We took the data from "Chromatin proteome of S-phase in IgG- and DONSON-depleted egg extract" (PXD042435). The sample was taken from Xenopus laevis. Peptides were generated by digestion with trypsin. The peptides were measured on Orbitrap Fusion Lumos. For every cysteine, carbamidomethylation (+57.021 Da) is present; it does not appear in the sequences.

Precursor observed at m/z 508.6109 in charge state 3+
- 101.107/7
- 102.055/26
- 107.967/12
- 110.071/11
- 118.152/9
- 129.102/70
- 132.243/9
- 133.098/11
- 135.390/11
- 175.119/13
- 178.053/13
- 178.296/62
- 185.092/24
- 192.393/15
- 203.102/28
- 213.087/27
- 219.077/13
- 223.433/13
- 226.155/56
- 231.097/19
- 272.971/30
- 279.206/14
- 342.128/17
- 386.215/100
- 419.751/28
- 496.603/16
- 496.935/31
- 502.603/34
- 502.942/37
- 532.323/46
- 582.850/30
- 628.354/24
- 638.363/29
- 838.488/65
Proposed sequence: ETETPKPINKPNR
Conf.: almost certain
PTMs: none
Monoisotopic mass: 1522.8104 Da
Error: +0.3 ppm
Share of listed intensity explained: 62%
Bond coverage: 7 of 12
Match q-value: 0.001
Source protein: Bromodomain adjacent to zinc finger domain protein 1A (baz1a.S, A0A1L8EZM3)
Protein's organism: Xenopus laevis
Measured neutral mass: 1522.811 Da
Order taken from the database: E1-T2, P5-K6, P7-I8, N9-K10, P11-N12
Matched peaks:
mz,ion
175.12,y(1)+
386.22,y(3)+
628.35,y(5)+
838.49,y(7)+
419.75,y(7)++
532.32,y(9)++
582.85,y(10)++
231.10,b(2)+
638.36,y(11)-H2O++
213.09,b(2)-H2O+
342.13,b(3)-H2O+
102.06,a(1)+
203.10,a(2)+
502.60,precursor-H2O+++
502.94,precursor-NH3+++
226.16,int PK
101.11,immonium K